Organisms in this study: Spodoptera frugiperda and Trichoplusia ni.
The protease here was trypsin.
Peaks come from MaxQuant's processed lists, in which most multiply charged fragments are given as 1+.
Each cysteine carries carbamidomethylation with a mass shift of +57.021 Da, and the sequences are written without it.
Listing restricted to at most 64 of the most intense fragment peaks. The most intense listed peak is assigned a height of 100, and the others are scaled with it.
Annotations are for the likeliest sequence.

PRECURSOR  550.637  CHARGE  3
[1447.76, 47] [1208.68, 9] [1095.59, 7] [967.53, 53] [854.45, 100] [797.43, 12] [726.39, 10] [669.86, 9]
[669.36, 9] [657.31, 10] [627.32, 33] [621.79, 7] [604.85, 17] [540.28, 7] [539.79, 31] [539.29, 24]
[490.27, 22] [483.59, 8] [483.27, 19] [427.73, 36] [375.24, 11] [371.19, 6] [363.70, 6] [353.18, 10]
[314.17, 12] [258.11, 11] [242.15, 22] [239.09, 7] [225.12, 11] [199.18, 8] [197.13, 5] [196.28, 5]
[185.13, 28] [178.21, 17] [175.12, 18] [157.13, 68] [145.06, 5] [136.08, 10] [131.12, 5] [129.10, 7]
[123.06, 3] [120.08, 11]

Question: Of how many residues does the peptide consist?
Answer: Residue count: 15.

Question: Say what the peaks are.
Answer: y1 (175.12), y3 (375.24), y4 (490.27), y5 (627.32), y5++ (314.17), y6 (726.39), y6++ (363.70), y7 (797.43), y8 (854.45), y8++ (427.73), y9 (967.53), y10 (1095.59), y11 (1208.68), y11++ (604.85), y12++ (669.36), b2 (185.13), y10-H2O++ (539.29), y10-NH3++ (539.79), y13-H2O (1447.76), a2 (157.13), int. LQ (242.15), int. QE (258.11), int. LQE-H2O (353.18), int. LQE (371.19)

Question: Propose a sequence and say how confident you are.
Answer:
1. ALQELQLGAVHDSIR (confident)

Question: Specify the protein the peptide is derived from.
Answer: Spectrin beta chain, non-erythrocytic 1 isoform X1 (LOC113507246, A0A7E5WZP3, Trichoplusia ni), residues 584 to 598.

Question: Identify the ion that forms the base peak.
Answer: That peak, m/z 854.45, is y8: the last 8 residues (GAVHDSIR), charge 1+.

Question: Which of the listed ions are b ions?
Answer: b2.

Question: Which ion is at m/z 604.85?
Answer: m/z 604.85 is y11++: the last 11 residues (LQLGAVHDSIR), charge 2+.